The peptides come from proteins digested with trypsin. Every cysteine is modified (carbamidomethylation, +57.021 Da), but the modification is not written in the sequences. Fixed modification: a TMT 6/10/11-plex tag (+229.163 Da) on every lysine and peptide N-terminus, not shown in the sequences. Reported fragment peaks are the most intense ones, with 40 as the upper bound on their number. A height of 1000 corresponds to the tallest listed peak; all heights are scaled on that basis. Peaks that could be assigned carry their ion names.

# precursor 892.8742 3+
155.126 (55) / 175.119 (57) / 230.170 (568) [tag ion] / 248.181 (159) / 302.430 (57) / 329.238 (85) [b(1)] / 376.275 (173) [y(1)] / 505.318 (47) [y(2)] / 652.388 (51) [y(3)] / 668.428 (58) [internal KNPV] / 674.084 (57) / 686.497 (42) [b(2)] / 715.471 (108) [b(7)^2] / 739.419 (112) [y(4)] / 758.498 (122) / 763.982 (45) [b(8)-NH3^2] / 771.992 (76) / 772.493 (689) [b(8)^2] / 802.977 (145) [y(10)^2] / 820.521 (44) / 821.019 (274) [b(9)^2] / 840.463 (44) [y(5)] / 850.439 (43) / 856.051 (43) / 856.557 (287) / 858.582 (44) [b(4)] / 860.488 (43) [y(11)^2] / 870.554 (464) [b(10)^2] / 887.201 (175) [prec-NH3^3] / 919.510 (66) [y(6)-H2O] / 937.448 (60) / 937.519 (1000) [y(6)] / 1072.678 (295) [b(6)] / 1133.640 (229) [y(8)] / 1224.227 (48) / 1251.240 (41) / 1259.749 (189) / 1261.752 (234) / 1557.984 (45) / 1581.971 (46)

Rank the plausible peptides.
* VKATVDKNPVPTSFEK, 99%

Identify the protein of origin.
Photosystem I P700 chlorophyll a apoprotein A1 (psaA, Q31LJ0), residues 12 to 27.

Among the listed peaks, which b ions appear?
b1, b2, b4, b6, b7, b8, b9 and b10.